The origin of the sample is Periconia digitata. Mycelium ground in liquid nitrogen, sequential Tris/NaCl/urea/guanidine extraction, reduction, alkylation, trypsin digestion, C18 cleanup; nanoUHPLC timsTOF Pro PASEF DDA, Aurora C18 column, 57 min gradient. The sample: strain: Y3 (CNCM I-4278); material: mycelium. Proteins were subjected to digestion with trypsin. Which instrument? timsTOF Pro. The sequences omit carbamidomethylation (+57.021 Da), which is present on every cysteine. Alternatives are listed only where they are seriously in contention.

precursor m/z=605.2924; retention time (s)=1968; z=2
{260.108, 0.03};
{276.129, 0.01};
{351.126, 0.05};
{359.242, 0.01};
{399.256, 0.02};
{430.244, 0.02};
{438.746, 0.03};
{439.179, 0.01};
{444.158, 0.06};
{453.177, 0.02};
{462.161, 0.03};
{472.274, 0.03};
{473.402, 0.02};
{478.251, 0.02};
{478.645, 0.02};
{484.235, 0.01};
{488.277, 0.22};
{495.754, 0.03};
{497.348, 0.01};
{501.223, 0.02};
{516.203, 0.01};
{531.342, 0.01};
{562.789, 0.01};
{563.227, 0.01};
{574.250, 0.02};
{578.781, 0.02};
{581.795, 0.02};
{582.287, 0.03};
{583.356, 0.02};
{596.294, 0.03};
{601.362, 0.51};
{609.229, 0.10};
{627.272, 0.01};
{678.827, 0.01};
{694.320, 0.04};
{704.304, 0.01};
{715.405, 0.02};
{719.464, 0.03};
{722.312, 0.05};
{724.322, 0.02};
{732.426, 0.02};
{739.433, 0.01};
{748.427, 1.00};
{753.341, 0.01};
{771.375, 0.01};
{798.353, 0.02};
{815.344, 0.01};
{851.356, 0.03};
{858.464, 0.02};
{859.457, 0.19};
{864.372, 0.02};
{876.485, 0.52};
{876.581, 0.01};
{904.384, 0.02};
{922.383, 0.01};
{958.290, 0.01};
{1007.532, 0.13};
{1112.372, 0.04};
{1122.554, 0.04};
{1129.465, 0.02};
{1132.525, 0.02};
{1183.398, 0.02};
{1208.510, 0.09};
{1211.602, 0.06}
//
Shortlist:
#1 SDMQFLEAIR [almost certain, 99%]
Molecular formula: C52H84N14O17S; Precursor error: -13.0 ppm; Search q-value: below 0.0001; From protein: chitin synthase (PDIGIT_LOCUS7115, A0A9W4UFR0); Position in protein: 490-499; Species: Periconia digitata; Neutral mass: 1208.570 Da
Interpreted peaks: 748.43 = y6, 876.49 = y7, 601.36 = y5, 488.28 = y4, 859.46 = y7-NH3, 1007.53 = y8, 609.23 = b5, 444.16 = b4-H2O, 722.31 = b6, 1122.55 = y9, 694.32 = a6, 462.16 = b4, 495.75 = y8-NH3^2, 851.36 = b7, 438.75 = y7^2, 596.29 = p-H2O^2, 904.38 = b8-H2O, 583.36 = y5-H2O, 858.46 = y7-H2O, 359.24 = y3, 704.30 = b6-H2O, 922.38 = b8